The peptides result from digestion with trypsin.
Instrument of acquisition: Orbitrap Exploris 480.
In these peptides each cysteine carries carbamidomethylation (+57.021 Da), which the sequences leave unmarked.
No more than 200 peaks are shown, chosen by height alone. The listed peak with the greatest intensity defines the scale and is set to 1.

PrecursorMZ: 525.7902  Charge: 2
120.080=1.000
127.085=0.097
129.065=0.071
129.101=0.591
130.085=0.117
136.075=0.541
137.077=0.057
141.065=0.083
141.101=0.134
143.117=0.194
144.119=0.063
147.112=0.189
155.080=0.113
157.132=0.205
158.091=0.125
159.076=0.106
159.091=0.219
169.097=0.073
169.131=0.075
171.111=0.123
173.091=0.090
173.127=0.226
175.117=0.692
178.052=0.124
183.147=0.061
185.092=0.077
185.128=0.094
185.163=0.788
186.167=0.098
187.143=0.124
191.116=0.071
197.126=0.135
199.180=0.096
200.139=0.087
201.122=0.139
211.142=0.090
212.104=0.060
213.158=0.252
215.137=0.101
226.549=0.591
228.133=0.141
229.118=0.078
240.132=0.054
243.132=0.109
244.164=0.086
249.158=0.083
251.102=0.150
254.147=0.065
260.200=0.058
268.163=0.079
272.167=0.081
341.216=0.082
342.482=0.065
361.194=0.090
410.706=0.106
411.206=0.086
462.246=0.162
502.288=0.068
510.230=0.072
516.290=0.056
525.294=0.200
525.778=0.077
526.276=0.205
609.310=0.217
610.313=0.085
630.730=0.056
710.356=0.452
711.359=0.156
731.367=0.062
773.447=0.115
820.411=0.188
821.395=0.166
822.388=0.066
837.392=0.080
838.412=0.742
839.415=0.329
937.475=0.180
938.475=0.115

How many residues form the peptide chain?
8 residues long.

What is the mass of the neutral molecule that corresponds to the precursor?
1049.566 Da. Working: subtract the proton mass 1.00728 from the m/z, then multiply by 2.

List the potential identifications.
IVQTFTWR (very high, 99%)

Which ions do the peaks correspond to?
175.117 y1; 361.194 y2; 462.246 y3; 609.310 y4; 710.356 y5; 838.412 y6; 937.475 y7; 213.158 b2; 341.216 b3; 158.091 y1-NH3; 820.411 y6-H2O; 821.395 y6-NH3; 410.706 y6-H2O++; 185.163 a2; 200.139 internal VQ-CO; 228.133 internal VQ; 120.080 immonium F; 159.091 immonium W; 186.167 a2 isotope; 411.206 y6-H2O++ isotope; 610.313 y4 isotope; 711.359 y5 isotope; 839.415 y6 isotope; 938.475 y7 isotope

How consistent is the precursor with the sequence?
The m/z calculates to 525.7902, so the error is 0.0 ppm.